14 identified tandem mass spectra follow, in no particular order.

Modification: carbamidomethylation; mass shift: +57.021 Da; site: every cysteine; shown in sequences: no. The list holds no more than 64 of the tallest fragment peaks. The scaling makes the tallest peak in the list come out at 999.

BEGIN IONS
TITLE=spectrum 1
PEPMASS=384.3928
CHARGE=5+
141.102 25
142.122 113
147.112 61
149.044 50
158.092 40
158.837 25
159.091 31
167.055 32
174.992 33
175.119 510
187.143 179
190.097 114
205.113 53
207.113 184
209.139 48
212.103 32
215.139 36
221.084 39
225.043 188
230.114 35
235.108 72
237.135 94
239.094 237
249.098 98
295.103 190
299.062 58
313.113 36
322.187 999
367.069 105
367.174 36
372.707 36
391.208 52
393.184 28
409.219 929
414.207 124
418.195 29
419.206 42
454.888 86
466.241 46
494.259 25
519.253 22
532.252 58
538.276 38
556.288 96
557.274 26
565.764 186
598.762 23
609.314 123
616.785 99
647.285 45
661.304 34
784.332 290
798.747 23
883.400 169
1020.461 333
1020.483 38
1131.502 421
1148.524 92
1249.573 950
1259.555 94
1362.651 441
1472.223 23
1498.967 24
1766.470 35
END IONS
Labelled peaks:
322.187 y2
409.219 y3
175.119 y1
1362.651 b11
187.143 a2
556.288 y4
454.888 b11+++
532.252 int DRYP
205.113 y3++
391.208 y3-H2O
466.241 int TQHV
158.092 y1-NH3
538.276 y4-H2O
215.139 b2
367.174 int TQH
661.304 y10-H2O++
494.259 b8++
ID: LTQHVHDRYPDFSFR
Conf.: 0.90

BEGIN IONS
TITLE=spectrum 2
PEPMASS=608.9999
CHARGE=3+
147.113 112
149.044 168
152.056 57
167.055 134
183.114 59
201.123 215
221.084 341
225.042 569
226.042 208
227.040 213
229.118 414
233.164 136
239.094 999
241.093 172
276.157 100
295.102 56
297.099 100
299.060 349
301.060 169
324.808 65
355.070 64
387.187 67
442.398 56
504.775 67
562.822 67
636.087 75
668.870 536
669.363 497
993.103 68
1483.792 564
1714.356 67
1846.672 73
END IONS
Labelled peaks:
1483.792 y12
668.870 y11++
229.118 b2
201.123 a2
147.113 y1
276.157 y2
562.822 y9++
387.187 y3-H2O
ID: LDIFPDSLRHIIEEK
Conf.: 0.90

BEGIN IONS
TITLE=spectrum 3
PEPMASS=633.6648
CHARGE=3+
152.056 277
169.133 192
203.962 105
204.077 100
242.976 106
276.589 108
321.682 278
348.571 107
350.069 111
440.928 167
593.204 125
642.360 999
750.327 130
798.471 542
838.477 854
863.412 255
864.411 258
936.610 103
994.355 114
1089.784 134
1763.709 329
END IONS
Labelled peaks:
642.360 y5
838.477 y7
321.682 y5++
864.411 b7 isotope
863.412 b7
750.327 b6
ID: AFRDEMLPTPVPEIQR
Conf.: 0.90

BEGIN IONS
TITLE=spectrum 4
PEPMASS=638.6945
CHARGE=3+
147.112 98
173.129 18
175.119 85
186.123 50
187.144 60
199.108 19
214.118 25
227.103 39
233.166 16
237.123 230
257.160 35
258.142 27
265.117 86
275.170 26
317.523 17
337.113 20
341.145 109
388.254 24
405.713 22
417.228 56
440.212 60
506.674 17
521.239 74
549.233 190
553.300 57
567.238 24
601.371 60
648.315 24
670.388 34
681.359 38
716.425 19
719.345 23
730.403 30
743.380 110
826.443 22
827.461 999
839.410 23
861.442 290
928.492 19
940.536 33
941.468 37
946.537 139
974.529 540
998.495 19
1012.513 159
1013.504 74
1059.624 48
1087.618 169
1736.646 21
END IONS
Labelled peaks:
827.461 y7
974.529 b8
861.442 b7
1087.618 b9
946.537 a8
341.145 int PEN
147.112 y1
601.371 y5
440.212 int PENV
553.300 int PENVL
186.123 int NV-CO
227.103 int PE
681.359 int PENVLQ
257.160 y2-H2O
940.536 y8
730.403 y6
258.142 y2-NH3
275.170 y2
214.118 int NV
388.254 y3
199.108 int PE-CO
ID: VIERESFLLPENVLQK
Conf.: 0.99

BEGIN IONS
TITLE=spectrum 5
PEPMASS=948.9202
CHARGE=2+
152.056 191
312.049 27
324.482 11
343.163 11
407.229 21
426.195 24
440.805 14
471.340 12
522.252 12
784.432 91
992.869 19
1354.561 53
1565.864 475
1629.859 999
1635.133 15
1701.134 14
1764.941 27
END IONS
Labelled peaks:
1354.561 y12
426.195 b4-H2O
407.229 y3
522.252 y4
343.163 b3
ID: VENTVADSSDDEIDPYK
Conf.: 0.90

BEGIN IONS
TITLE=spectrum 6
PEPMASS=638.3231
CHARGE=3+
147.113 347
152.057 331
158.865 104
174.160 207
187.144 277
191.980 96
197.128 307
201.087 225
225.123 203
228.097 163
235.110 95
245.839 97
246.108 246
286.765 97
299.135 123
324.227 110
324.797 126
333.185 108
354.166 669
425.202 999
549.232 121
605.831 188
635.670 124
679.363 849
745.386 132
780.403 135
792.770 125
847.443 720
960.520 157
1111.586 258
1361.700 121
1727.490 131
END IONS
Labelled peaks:
425.202 b4
679.363 y13++
354.166 b3
147.113 y1
197.128 a2
1111.586 y11
201.087 int EA
225.123 b2
605.831 y12++
780.403 y15++
ID: [-17.0265]-QLEAMFVSDRPAAPAAQK
Conf.: 0.90

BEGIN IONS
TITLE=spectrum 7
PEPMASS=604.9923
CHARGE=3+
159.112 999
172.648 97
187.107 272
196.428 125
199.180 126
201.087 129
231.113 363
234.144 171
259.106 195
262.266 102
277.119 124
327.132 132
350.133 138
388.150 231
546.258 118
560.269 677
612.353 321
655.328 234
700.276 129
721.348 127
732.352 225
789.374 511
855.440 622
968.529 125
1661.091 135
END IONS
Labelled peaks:
855.440 y7
612.353 y11++
655.328 y5
388.150 b3-H2O
732.352 b7
259.106 b2-H2O
968.529 y8
277.119 b2
ID: EFEAIAALITVHQTNR
Conf.: 0.90

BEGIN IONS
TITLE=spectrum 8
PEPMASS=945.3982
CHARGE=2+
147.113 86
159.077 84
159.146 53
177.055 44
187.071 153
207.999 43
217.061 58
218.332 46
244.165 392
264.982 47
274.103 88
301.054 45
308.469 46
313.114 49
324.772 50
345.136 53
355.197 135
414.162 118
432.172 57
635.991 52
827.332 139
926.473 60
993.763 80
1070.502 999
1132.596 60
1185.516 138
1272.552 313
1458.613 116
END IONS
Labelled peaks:
1070.502 y9
244.165 y2
1272.552 y11
187.071 b2
1185.516 y10
355.197 y3-H2O
414.162 b5-H2O
1458.613 y13
274.103 b3
147.113 y1
159.077 a2
432.172 b5
313.114 b4-H2O
ID: DASGTGESDPDEENIEPK
Conf.: 0.90

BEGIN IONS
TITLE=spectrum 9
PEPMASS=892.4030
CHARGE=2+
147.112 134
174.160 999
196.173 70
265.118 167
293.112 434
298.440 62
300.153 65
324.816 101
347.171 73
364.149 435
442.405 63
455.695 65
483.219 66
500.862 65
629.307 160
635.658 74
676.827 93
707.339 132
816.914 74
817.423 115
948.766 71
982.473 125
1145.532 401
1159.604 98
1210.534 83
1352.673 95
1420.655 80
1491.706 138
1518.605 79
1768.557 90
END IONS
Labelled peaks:
364.149 b3
293.112 b2
1145.532 y9
265.118 a2
1491.706 y12
147.112 y1
707.339 y6
982.473 y8
1420.655 y11
347.171 int AFQ
483.219 y8-NH3++
300.153 int EAV
ID: YEAFQYFQTCEAVK
Conf.: 0.90

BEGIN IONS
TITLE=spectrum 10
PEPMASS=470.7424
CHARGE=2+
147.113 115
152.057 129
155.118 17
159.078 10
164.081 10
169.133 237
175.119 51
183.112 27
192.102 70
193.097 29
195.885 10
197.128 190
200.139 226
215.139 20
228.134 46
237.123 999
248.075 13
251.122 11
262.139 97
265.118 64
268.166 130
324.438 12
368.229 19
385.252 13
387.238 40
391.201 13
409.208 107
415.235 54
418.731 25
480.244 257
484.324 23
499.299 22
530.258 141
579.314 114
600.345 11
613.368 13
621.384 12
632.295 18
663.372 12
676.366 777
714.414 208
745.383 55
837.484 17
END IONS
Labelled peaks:
237.123 a2
676.366 y6
480.244 y4
169.133 int PV-CO
197.128 int PV
530.258 int PVAFD
268.166 int PVA
147.113 y1
579.314 y5
409.208 y3
262.139 y2
265.118 b2
415.235 int PVAF
391.201 y3-H2O
ID: TYPVAFDK
Conf.: 0.99

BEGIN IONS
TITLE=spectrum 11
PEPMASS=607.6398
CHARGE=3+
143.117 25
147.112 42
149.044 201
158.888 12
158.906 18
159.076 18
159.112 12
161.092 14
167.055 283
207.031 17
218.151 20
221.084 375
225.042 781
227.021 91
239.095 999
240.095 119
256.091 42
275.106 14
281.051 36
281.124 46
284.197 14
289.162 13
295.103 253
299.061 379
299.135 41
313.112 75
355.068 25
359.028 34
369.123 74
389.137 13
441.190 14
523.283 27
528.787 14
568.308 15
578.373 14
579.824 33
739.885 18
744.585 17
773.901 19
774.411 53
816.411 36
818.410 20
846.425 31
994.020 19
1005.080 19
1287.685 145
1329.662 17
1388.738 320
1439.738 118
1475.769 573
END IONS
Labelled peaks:
1475.769 y13
1388.738 y12
1287.685 y11
147.112 y1
256.091 b3-H2O
579.824 y10++
523.283 y9++
218.151 y2
773.901 y14++
159.076 a2
ID: EGSASTEILRTEAEQAK as its M+1 isotope
Conf.: 0.90

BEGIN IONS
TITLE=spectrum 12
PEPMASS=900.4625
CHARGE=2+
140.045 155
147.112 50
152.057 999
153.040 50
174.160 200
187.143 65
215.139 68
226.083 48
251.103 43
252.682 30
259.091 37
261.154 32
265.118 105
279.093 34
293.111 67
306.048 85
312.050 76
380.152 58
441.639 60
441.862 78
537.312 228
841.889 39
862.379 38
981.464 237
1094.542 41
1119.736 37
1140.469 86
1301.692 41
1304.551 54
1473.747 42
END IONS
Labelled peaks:
981.464 y9
537.312 y5
215.139 b2
187.143 a2
1094.542 y10
ID: TILNYTIGEEEPPAPR
Conf.: 0.90

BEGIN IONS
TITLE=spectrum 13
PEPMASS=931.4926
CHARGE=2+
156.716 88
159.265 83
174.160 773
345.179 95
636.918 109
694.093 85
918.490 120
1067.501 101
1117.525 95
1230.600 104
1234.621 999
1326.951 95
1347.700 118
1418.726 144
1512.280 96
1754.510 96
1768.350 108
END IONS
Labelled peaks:
1234.621 y12
1418.726 y14
918.490 y8
1347.700 y13
345.179 b4
ID: SASVVAIGSTAGVTLVCNR
Conf.: 0.90

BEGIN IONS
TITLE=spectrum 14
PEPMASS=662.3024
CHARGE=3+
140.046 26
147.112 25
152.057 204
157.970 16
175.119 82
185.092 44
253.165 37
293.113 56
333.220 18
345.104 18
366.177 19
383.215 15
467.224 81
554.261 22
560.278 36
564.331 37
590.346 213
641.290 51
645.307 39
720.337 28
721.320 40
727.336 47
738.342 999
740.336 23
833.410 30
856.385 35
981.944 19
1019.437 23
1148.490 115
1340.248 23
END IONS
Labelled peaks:
738.342 y6
1148.490 b9
175.119 y1
467.224 b4
293.113 int YE
641.290 y5
727.336 b6
185.092 int PS
721.320 y6-NH3
856.385 b7
720.337 y6-H2O
1019.437 b8
554.261 y4
366.177 b3
ID: DIHTPYEYEVPSTYDR
Conf.: 0.99

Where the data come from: The specimen is from Caenorhabditis elegans. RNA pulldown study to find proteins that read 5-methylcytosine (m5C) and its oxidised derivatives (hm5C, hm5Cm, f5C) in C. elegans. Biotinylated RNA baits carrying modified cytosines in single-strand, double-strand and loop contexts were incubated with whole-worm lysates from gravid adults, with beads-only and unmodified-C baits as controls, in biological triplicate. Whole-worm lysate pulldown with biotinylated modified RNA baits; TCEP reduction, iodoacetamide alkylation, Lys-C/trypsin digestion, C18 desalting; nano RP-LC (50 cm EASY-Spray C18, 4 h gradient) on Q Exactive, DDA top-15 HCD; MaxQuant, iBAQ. Protease used: trypsin. The mass spectrometer was Q Exactive. Note that fragments of known charge are reported as if singly charged.